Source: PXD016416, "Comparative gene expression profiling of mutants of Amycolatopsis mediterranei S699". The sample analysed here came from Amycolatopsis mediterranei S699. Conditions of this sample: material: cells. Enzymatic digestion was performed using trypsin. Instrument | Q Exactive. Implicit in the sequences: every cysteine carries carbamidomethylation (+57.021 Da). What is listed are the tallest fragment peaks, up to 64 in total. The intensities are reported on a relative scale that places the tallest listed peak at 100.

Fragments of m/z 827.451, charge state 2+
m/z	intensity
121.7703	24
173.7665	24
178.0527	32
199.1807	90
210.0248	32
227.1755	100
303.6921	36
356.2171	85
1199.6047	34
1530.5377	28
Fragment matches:
y11	1199.6047
b2 +LL	227.1755
b3 +E	356.2171
a2	199.1807
Putative peptide: LLEVEELPVEGDLAK 0.60; alternatively something else 0.40
Neutral mass: 1652.887 Da